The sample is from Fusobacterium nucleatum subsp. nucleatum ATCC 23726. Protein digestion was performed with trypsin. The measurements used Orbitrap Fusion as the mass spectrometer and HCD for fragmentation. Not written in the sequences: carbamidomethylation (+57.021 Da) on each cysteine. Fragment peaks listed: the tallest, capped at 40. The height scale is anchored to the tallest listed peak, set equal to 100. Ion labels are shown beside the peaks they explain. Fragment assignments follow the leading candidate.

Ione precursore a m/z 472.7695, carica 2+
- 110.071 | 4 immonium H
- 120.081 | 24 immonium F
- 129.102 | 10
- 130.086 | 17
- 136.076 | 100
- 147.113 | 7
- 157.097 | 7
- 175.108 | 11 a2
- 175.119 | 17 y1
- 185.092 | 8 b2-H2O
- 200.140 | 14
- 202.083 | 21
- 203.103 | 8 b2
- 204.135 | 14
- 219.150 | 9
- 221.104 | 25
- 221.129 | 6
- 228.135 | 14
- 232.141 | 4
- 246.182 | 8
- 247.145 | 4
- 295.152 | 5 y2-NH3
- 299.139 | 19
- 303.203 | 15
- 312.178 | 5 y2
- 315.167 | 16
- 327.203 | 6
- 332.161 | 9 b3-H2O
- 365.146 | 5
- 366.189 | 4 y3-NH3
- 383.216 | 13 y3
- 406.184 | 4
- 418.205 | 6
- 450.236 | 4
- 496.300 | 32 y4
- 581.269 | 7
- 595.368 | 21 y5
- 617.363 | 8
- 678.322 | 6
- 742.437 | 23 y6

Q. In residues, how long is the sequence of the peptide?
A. 8 residues long.

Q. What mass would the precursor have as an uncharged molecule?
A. The m/z less the proton mass (1.00728), all multiplied by 2, is 943.524 Da.

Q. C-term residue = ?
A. It is arginine (R).

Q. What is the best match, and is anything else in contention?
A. TTFVIAHR 0.99

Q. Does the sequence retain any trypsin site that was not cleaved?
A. No.

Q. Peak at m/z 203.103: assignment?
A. The signal at m/z 203.103 is annotated b2: the first 2 residues (TT), charge 1+.

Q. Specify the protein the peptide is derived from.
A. ABC transporter, ATP-binding protein (lmrA, D5RAK7), residues 530 to 537.